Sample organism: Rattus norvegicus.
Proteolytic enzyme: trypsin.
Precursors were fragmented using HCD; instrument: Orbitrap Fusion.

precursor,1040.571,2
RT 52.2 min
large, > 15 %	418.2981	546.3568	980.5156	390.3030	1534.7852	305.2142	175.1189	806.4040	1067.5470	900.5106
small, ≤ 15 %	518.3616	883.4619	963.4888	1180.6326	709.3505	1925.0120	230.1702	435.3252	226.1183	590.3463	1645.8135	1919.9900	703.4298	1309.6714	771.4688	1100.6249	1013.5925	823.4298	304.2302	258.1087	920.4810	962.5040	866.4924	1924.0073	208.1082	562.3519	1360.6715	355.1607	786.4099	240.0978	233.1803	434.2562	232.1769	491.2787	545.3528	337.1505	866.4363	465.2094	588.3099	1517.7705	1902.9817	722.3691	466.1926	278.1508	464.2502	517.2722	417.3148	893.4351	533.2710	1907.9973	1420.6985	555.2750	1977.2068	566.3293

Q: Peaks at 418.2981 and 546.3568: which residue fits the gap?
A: Peak-to-peak difference 128.0587; matches glutamine (Q), residue mass 128.0586.

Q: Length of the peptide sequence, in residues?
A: The peptide has 16 residues.

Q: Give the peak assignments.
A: 175.12 y1, 226.12 internal-QP, 240.10 internal-QE-H2O, 258.11 internal-QE, 305.21 intact tag, 337.15 internal-PQE-H2O, 355.16 internal-PQE, 390.30 a1, 418.30 b1, 464.25 internal-PPPTA, 517.27 y4, 518.36 a2, 546.36 b2, 555.28 internal-PQEIS, 588.31 y5, 771.47 b4, 786.41 y7, 866.44 y8-NH3, 883.46 y8, 900.51 b5, 962.50 y9-H2O, 963.49 y9-NH3, 980.52 y9, 1013.59 b6, 1067.55 y10, 1100.62 b7, 1180.63 y11, 1309.67 y12, 1420.70 y13-NH3, 1517.77 y14-NH3, 1534.79 y14, 1645.81 y15-NH3

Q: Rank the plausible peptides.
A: [+304.2071]-LQPQEISPPPTANLDR 99%